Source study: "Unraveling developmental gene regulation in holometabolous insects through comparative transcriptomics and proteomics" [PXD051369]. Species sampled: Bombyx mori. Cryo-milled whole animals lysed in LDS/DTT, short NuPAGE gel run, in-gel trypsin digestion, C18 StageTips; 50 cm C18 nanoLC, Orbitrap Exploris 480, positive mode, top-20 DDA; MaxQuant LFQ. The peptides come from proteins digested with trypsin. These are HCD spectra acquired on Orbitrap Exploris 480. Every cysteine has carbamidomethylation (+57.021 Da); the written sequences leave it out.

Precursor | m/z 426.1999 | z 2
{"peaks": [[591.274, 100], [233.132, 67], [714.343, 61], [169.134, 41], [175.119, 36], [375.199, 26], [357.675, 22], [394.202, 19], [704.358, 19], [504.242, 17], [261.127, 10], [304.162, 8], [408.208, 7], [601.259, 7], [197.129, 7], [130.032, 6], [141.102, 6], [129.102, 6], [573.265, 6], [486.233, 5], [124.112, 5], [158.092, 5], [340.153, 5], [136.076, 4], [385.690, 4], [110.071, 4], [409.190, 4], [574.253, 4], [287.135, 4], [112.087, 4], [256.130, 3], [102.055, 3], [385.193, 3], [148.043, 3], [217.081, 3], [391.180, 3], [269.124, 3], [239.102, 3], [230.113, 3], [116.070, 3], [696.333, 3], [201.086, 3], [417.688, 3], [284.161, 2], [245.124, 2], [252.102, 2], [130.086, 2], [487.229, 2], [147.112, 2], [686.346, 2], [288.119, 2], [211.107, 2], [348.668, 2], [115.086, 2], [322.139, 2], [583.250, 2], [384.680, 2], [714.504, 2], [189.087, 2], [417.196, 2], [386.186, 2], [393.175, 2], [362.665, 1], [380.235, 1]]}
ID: M[Oxidation]LSEAER
Probability correct: 99%
Not ruled out: none found
Mods: oxidation on M1
Molecular formula: C33H58N10O14S
Mass error: -0.3 ppm
Matched intensity: 60%
Fragment annotation:
102.055 imm. E
112.087 imm. R-NH3
158.092 y1-NH3
175.119 y1
189.087 internal-SE-CO
197.129 b2-CH4SO
201.086 internal-EA
217.081 internal-SE
233.132 a2
261.127 b2
284.161 b3-CH4SO
287.135 y2-NH3
288.119 internal-SEA
304.162 y2
375.199 y3
394.202 prec-CH4SO++
417.196 prec-H2O++
417.688 prec-NH3++
486.233 y4-H2O
504.242 y4
573.265 y5-H2O
574.253 y5-NH3
591.274 y5
686.346 y6-H2O
704.358 y6